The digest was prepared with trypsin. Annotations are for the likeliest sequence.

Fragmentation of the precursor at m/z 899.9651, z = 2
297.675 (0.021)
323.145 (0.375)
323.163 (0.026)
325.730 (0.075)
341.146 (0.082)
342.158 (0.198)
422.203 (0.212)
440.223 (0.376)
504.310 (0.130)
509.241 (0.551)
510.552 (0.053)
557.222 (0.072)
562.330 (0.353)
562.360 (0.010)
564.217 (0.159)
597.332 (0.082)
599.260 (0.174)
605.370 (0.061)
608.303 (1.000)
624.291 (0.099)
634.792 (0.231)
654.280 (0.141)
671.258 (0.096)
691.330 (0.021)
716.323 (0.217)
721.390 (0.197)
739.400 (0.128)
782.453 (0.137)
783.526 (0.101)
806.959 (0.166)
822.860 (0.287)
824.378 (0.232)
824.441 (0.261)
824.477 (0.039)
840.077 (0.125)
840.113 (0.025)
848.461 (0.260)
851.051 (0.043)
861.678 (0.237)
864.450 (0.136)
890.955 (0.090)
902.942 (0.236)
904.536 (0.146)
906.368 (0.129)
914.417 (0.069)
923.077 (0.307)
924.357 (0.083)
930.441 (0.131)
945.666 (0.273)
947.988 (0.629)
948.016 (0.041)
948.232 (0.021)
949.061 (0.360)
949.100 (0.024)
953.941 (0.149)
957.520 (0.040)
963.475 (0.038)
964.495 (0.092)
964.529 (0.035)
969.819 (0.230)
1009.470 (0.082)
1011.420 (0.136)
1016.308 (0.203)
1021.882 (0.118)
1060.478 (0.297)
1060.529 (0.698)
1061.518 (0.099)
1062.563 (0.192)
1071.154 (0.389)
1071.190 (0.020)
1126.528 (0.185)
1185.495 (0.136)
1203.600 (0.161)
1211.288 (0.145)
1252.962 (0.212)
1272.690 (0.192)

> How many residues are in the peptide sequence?
The peptide is 17 residues long.

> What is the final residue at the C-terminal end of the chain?
K, lysine.

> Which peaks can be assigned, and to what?
504.310 y4, 605.370 y5 +T, 848.461 y8 +GGE, 963.475 y9 +D, 1060.529 y10 +P, 1272.690 y12 +VL, 341.146 b3 +(-17.03)-QTQ, 440.223 b4 +V, 739.400 b7 +SVL, 422.203 b4-H2O, 509.241 b5-H2O, 608.303 b6-H2O, 721.390 b7-H2O, 890.955 parent-H2O++, 557.222 int. PDGGET

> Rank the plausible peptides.
1. (-17.03)-QTQVSVLPDGGETPLFK - very strong, 99%

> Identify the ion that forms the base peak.
m/z 608.303, ion b6-H2O, the first 6 residues (QTQVSV), charge 1+ after loss of water.

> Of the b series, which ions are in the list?
b3, b4 and b7.

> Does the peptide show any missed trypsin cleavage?
No missed cleavages.